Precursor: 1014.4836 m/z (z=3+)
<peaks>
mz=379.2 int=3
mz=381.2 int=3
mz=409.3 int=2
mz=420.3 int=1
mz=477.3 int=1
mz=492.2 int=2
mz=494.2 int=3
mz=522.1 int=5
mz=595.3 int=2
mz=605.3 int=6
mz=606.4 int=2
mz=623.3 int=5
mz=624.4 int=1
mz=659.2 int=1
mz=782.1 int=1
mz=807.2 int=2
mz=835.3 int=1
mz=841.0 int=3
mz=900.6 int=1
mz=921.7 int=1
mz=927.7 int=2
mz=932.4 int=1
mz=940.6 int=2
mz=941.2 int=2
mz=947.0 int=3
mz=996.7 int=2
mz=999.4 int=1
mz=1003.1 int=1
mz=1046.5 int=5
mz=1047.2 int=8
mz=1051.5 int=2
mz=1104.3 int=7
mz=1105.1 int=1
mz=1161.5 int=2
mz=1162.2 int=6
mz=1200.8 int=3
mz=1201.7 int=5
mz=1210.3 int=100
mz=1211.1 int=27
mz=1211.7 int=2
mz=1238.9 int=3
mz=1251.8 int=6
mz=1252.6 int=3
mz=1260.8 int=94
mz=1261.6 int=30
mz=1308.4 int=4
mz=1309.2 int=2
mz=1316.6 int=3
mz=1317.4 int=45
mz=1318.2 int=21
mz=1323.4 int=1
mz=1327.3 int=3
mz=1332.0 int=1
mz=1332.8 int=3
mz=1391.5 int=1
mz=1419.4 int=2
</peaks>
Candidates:
- GFGFITPDDGTEELFVHQSQIQTDGFR - very high, 99%
Modifications: none
Precursor mass error: +2.9 ppm
Share of listed intensity explained: 64%
Cleavages seen: 10 of 26
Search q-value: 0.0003
From protein: Uncharacterized protein (KIW84_073946, A0A9D4VQJ5)
Location: 17-43
Neutral mass: 3040.429 Da
Stretches of unproven order: G1-F2, G3-F4, P7-D8, G10-V16, H17-Q18, S19-T23, G25-R27
Fragment matches: 379.2 y3; 494.2 y4; 1051.5 y9; 1316.6 y11; 1046.5 y18^2; 1104.3 y19^2; 1210.3 y21^2; 1260.8 y22^2; 1317.4 y23^2; 1419.4 y25^2; 409.3 b4; 522.1 b5; 623.3 b6; 835.3 b8; 605.3 b6-18; 381.2 a4; 606.4 b6-18 iso1; 624.4 b6 iso1

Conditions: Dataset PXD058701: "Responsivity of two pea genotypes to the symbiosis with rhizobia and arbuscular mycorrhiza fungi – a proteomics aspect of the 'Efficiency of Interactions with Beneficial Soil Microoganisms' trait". The biological material was derived from Lathyrus oleraceus. Sample details: strain: k-3358 (low responsive); material: root; treatment: non-inoculated control; time: 4 weeks growth; medium: non-sterile soil. Protease used: trypsin. For these measurements the instrument was LTQ Orbitrap and fragmentation was done by CID. Fragment masses are of low resolution, good to about 0.5 m/z.